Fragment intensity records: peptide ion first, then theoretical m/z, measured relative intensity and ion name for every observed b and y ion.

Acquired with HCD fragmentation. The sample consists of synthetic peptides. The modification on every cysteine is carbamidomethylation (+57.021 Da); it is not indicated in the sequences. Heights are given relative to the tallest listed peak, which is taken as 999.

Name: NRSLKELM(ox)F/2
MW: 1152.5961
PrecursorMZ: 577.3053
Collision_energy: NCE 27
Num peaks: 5
313.122 666 y2
494.766 999 b8^2
599.362 666 b5
728.405 666 b6
841.489 666 b7

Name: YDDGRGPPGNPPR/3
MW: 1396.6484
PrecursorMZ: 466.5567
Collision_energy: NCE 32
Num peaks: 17
175.119 80 y1
185.116 40 y3^2
272.172 40 y2
279.098 70 b2
367.701 40 y7^2
369.224 220 y3
381.164 20 b7^2
483.267 60 y4
502.773 559 y10^2
540.289 110 y5
560.286 769 y11^2
617.800 999 y12^2
637.342 200 y6
664.269 50 b6
734.394 30 y7
791.416 100 y8
915.396 40 b9

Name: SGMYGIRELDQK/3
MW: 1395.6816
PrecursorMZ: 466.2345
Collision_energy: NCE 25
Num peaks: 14
145.061 150 b2
147.113 50 y1
275.171 230 y2
276.101 100 b3
390.198 20 y3
394.717 20 y6^2
451.259 20 y7^2
479.769 360 y8^2
503.282 10 y4
561.301 999 y9^2
626.821 659 y10^2
632.325 10 y5
655.332 619 y11^2
958.532 10 y8

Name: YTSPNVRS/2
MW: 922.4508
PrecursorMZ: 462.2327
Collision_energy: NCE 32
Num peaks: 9
262.151 30 y2
265.118 100 b2
286.661 280 y5^2
330.177 60 y6^2
361.219 50 y3
475.262 150 y4
572.315 669 y5
659.347 999 y6
760.395 400 y7